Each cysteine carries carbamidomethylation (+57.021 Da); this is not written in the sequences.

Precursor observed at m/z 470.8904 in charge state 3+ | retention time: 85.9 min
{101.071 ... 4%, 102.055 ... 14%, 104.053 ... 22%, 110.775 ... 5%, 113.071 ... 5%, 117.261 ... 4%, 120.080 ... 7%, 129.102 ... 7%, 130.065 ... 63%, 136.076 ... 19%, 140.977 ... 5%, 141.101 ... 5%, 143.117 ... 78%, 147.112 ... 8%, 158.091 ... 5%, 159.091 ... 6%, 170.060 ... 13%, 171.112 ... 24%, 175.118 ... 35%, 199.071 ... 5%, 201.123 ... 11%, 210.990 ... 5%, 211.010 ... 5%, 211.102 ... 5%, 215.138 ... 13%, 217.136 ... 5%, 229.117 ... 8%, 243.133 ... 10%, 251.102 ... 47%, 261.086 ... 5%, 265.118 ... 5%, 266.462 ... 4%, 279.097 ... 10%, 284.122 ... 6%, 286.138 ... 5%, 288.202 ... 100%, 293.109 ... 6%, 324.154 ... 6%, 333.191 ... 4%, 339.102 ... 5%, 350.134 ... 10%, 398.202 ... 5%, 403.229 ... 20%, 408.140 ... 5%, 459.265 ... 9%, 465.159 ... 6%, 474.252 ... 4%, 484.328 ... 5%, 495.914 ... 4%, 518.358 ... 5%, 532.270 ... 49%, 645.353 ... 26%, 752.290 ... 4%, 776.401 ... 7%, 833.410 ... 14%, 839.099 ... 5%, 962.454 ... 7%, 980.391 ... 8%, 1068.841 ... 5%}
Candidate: GLDYEGMIEDLR
Conf.: confident, 99%
Modifications: none; Precursor error: -0.2 ppm; Share of listed intensity explained: 68%; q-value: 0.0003
Matched peaks: {"175.118": "y1", "288.202": "y2", "403.229": "y3", "532.270": "y4", "645.353": "y5", "776.401": "y6", "833.410": "y7", "962.454": "y8", "171.112": "b2", "286.138": "b3", "158.091": "y1-NH3", "143.117": "a2", "201.123": "int LD-CO", "215.138": "int IE-CO", "229.117": "int LD", "243.133": "int IE", "251.102": "int DY-CO", "279.097": "int DY", "350.134": "int YEG", "408.140": "int DYE", "465.159": "int DYEG", "102.055": "immonium E", "104.053": "immonium M", "136.076": "immonium Y"}

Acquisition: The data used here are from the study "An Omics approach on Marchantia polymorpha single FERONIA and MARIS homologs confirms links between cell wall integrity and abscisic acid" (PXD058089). The sample was sourced from Marchantia polymorpha. Recorded for this sample: run type: fraction series; material: thallus with rhizoids; pooled conditions: Tak-1, Tak-2, Mpfer-1, Mpmri-1; extract: strong cation exchange fractionation; fraction: SCX fraction 6. Cleaved with trypsin. The measurements used Q Exactive Plus as the mass spectrometer and HCD for fragmentation.